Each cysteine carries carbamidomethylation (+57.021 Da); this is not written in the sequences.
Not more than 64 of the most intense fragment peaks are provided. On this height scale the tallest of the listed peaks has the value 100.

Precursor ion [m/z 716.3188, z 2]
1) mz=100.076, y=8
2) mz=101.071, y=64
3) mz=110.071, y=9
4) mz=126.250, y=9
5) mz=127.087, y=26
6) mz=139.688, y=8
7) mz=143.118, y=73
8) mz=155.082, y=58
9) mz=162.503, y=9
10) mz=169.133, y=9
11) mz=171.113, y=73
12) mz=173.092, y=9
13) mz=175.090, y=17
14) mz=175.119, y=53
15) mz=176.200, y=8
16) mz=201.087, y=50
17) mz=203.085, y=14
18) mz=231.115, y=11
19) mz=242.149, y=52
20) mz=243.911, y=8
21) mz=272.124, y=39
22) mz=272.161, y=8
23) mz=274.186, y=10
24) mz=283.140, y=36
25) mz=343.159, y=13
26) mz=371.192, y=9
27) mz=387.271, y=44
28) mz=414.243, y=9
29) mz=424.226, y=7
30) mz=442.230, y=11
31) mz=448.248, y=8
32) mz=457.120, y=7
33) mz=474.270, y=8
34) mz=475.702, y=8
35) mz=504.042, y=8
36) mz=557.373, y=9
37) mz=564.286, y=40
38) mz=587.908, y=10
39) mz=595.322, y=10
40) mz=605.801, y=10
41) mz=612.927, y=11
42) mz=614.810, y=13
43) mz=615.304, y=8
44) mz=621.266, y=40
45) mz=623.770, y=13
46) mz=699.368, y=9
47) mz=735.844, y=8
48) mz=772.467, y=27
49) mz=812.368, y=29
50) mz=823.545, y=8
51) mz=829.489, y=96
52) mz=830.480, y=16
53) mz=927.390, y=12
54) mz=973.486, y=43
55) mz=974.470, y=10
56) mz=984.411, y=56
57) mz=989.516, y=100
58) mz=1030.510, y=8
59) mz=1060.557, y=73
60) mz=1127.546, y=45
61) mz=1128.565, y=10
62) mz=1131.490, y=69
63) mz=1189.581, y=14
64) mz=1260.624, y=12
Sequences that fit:
* ATQFGDGCFTTAR - 0.99
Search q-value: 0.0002
From protein: Aminodeoxychorismate lyase (pabC, P28305)
Stretches of unproven order: A1-T2, G7-C8, T10-A12
Peak assignments: {"imm Q": 101.071, "b2-H2O": 155.082, "b2": 173.092, "y1": 175.119, "b3-H2O": 283.140, "y4": 448.248, "y5": 595.322, "y11-H2O^2+": 621.266, "y7": 812.368, "y8": 927.390, "y9": 984.411, "y10": 1131.490}
Likely also present: AVAEACGSQAVIVR/2 at m/z 715.87, with b2 171.113, b3 242.149, y2 274.186, b4 371.192, y3 387.271, b5 442.230, y5 557.373, y7 772.467, y8 829.489, y9 989.516, y10 1060.557, y12 1260.624

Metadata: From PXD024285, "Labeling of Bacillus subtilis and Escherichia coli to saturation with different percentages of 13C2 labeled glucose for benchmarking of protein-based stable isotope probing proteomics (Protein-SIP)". The study covers Escherichia coli and Bacillus subtilis subsp. subtilis 6051-HGW. Conditions of this sample: strain: K12; material: cells; medium: M9 minimal medium with glucose; treatment: glucose-2-13C labeling; dose: 0% 13C2 glucose (natural abundance). Protein digestion was performed with trypsin. Recorded with HCD fragmentation (instrument: Q Exactive Plus).